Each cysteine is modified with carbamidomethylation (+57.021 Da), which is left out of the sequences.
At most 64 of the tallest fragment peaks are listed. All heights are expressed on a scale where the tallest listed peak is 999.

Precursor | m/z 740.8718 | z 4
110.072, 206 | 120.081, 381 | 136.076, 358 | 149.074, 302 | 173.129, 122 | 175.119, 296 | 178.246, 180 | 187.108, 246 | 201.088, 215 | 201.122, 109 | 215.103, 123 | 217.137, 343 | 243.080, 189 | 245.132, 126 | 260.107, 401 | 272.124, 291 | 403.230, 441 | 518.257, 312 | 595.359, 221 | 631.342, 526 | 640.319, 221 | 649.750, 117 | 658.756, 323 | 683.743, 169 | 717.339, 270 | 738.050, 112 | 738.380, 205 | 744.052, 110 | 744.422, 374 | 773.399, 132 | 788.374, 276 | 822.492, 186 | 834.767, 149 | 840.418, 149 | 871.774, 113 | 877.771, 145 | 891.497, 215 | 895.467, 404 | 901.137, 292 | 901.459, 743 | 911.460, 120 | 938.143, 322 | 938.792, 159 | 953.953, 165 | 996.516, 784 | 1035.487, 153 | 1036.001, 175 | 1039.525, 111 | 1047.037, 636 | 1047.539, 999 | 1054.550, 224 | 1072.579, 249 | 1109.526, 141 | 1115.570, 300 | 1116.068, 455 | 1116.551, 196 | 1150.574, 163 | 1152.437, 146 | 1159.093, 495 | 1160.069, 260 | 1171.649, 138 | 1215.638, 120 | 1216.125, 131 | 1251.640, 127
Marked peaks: 175.119 = y(1) +R, 403.230 = y(3) +VE, 518.257 = y(4) +D, 631.342 = y(5) +L, 744.422 = y(6) +I, 891.497 = y(7) +F, 1054.550 = y(8) +Y, 911.460 = y(15)²⁺, 996.516 = y(17)²⁺ +GL, 1047.037 = y(18)²⁺ +T, 1115.570 = y(19)²⁺ +H, 744.052 = y(19)³⁺, 1159.093 = y(20)²⁺ +S, 1215.638 = y(21)²⁺ +L, 901.137 = y(24)³⁺ +AEA, 260.107 = b(2) +MQ, 953.953 = b(18)²⁺, 1035.487 = b(19)²⁺ +Y, 1150.574 = y(20)-NH3²⁺, 243.080 = b(2)-NH3, 173.129 = int. LS-CO, 187.108 = int. DV-CO, 201.088 = int. AE, 201.122 = int. LS, 215.103 = int. DV, 272.124 = int. AEA, 110.072 = imm. H, 120.081 = imm. F, 136.076 = imm. Y, 1047.539 = y(18)²⁺+i, 1116.068 = y(19)²⁺+i
Candidate sequences: {"MQAEALSHTGLVRPGNEDYFILDVER": "secure"}
Elemental formula: C129H202N36O42S | Calculated mass: 2959.4498 Da | Error: +2.8 ppm | Intensity explained: 58% | Measured neutral mass: 2959.458 Da | Residues the ladder does not order: M1-Q2, A3-A5, G10-L11, V12-D18, V24-E25

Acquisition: Organism: Moorella thermoacetica ATCC 39073. Proteins were cut into peptides with trypsin. Spectra were recorded on Orbitrap Fusion Lumos using HCD fragmentation.